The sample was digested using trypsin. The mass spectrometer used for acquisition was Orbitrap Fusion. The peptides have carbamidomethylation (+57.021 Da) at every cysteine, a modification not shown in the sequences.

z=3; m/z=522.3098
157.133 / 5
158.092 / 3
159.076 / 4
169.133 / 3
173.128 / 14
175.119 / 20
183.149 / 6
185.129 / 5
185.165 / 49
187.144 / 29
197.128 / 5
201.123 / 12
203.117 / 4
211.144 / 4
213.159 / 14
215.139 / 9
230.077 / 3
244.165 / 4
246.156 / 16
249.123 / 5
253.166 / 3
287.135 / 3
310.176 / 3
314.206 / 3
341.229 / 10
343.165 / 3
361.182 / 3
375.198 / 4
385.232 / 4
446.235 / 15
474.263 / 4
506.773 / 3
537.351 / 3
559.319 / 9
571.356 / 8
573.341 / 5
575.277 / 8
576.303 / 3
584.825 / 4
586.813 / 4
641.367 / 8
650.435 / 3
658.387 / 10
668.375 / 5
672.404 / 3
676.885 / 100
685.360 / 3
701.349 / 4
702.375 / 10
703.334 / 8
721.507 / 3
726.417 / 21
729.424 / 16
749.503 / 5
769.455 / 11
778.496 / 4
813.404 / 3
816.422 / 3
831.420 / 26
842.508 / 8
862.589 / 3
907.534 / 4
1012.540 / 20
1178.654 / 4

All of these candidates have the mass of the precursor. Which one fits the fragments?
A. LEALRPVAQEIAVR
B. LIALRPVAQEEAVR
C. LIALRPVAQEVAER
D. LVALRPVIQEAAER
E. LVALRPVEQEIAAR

D - LVALRPVIQEAAER. Per candidate, the matched b and y ions number 2 for A, 3 for B, 4 for C, 16 for D and 13 for E.

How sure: high
Peak assignments: int AL-28 at 157.13, y1-17 at 158.09, int PV-28 at 169.13, y1 at 175.12, int AL at 185.13, a2 at 185.17, int PV at 197.13, b2 at 213.16, y2-17 at 287.14, int ALR at 341.23, y6-18^2+ at 343.17, y3 at 375.20, y4 at 446.24, y9^2+ at 506.77, y5 at 575.28, y10^2+ at 584.83, y11^2+ at 641.37, b6 at 650.44, y12-17^2+ at 668.38, y12^2+ at 676.89, y6 at 703.33, a7 at 721.51, y13^2+ at 726.42, b7 at 749.50, y7 at 816.42, b8 at 862.59, y9 at 1012.54
Probable second peptide in the scan: SLIASPLVSR (2+), giving b2 at 201.12, b3 at 314.21, y5 at 571.36, y6 at 658.39, y7 at 729.42, y8 at 842.51